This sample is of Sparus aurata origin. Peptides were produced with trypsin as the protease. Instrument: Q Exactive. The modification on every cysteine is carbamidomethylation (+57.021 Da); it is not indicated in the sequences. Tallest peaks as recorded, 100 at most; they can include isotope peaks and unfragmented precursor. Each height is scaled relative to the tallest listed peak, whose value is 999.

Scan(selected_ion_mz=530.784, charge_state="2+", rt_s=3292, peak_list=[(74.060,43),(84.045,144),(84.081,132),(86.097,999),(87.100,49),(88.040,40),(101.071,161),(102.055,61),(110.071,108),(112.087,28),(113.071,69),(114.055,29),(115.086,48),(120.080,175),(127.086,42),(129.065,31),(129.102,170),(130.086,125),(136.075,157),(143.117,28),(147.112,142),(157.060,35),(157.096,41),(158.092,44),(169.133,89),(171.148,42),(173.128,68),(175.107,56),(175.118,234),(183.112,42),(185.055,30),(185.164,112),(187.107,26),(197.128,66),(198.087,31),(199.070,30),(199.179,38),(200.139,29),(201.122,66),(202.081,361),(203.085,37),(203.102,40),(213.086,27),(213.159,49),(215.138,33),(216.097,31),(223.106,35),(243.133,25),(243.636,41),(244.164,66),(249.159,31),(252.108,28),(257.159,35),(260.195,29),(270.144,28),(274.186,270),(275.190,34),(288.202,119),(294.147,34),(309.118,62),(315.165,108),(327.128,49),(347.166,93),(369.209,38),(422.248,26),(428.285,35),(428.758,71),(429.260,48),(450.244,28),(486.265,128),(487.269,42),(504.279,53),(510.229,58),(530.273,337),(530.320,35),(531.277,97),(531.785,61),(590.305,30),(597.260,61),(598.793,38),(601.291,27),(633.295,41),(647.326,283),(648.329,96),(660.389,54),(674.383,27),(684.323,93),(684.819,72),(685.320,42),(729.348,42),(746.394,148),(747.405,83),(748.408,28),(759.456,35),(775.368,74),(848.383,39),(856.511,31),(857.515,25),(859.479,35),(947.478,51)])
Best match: SNLVGCALAR
How sure: 98%
Also possible: none in contention
Modified residues: only the fixed ones
Chemical formula: C43H77N15O14S
Calculated mass: 1059.5495 Da
Explained intensity: 31%
Backbone bonds with an ion: 5 of 9
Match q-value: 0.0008
From protein: Cysteine rich secretory protein 3 (CRISP3, A0A671VSM2)
Protein positions: 156-165
Fragment matches: immonium L/I 86.10 | immonium L/I iso1 87.10 | immonium R-NH3 112.09 | y1-NH3 158.09 | y1 175.12 | b2-NH3 185.06 | b2 202.08 | b2 iso1 203.09 | b3 315.17 | y5 590.31 | y6 647.33 | y6 iso1 648.33 | y7 746.39 | y8 859.48
Further peaks fit a co-eluting peptide: VVNHPSLIQDPDVR (3+, m/z 530.29): y2 274.19 | b4 450.24 | y4 486.27 | y5 601.29 | y6 729.35